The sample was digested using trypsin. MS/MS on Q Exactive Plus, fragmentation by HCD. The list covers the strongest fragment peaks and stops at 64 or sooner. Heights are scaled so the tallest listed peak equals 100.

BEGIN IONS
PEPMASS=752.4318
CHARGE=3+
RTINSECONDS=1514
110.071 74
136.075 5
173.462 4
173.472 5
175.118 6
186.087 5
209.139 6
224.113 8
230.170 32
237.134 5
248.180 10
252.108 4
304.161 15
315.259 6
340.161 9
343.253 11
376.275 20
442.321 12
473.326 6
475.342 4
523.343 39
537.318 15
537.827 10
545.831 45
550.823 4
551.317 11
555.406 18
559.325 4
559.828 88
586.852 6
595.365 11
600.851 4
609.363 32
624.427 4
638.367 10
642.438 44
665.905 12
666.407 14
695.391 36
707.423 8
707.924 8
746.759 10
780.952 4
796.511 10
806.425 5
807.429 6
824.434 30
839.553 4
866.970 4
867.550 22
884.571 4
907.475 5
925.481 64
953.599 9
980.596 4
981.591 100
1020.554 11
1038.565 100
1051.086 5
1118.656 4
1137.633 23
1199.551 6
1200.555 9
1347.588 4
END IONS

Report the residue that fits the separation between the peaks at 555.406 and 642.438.
Between the peaks lies a gap of 87.032, matching serine (S), for which the residue mass is 87.032.

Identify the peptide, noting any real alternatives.
[TMT6plex]-IVLSPGANHVLTEGDFK[TMT6plex] (very high, 99%)

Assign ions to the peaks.
imm. H	110.071
AN internal	186.087
HV-CO internal	209.139
NH-CO internal	224.113
tag ion	230.170
HV internal	237.134
NH internal	252.108
a1	315.259
PGAN internal	340.161
b1	343.253
y1	376.275
b2	442.321
y2	523.343
b9-H2O²⁺	550.823
b9-NH3²⁺	551.317
b3	555.406
b9²⁺	559.828
b10-NH3²⁺	600.851
b10²⁺	609.363
b4-H2O	624.427
y3	638.367
b4	642.438
b11²⁺	665.905
b11²⁺+i	666.407
y4	695.391
b12-H2O²⁺	707.423
b12-H2O²⁺+i	707.924
precursor-NH3³⁺	746.759
b13²⁺	780.952
b6	796.511
y5-H2O	806.425
y13²⁺	807.429
y5	824.434
a7	839.553
b15²⁺	866.970
b7	867.550
y6	925.481
a8	953.599
b8	981.591
y7-H2O	1020.554
y7	1038.565
b9	1118.656
y8	1137.633

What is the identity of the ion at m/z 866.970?
The peak at m/z 866.970 is assigned to b15²⁺, which represents the first 15 residues (IVLSPGANHVLTEGD), charge 2+.

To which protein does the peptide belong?
Ribokinase (CTHT_0030580, G0S3T6, Chaetomium thermophilum), residues 128 to 144.

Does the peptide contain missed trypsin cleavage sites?
None.